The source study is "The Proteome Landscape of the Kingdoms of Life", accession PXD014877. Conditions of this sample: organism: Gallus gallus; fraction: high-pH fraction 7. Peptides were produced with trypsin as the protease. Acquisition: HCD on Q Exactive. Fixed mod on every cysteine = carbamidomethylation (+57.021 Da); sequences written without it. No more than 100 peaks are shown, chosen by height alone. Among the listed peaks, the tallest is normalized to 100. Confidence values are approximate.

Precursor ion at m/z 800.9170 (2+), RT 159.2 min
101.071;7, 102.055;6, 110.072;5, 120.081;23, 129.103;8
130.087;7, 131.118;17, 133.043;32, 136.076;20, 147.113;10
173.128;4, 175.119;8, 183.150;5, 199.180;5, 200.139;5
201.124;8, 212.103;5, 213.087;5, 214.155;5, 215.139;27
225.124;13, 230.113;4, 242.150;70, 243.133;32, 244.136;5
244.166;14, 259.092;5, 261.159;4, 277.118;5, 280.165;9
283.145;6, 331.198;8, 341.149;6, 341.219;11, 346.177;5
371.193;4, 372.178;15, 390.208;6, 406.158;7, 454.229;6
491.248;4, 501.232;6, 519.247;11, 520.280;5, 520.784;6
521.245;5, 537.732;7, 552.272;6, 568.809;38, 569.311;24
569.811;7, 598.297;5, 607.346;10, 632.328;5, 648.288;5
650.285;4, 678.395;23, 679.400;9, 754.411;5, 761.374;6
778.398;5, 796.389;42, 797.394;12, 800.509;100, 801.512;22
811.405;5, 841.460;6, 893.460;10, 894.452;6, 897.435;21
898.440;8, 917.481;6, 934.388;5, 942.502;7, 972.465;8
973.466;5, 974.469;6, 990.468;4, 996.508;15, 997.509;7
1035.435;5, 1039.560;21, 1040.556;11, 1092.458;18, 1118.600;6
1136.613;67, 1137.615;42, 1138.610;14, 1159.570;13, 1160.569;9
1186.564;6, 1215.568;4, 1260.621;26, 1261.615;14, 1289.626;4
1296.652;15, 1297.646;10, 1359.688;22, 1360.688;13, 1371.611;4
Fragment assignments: 101.071 [immonium Q]; 102.055 [immonium E]; 120.081 [immonium F]; 129.103 [y1-H2O+]; 130.087 [y1-NH3+]; 136.076 [immonium Y]; 147.113 [y1+]; 214.155 [a2+]; 225.124 [b2-NH3+]; 242.150 [b2+]; 341.219 [b3+]; 346.177 [internal TPF]; 521.245 [internal PFFE]; 552.272 [y4+]; 650.285 [internal PFFEE]; 796.389 [y6+]; 797.394 [y6+ iso1]; 897.435 [y7+]; 898.440 [y7+ iso1]; 996.508 [y8+]; 997.509 [y8+ iso1]; 1159.570 [y9+]; 1160.569 [y9+ iso1]; 1260.621 [y10+]; 1261.615 [y10+ iso1]; 1359.688 [y11+]; 1360.688 [y11+ iso1]
Rank 1: IQVTYVTPFFEEK
Match probability: 99%
Modified residues: none; Molecular formula: C77H113N15O22; Calculated mass: 1599.8185 Da; Mass error: +0.6 ppm; Share of listed intensity explained: 32%; Precursor neutral mass: 1599.819 Da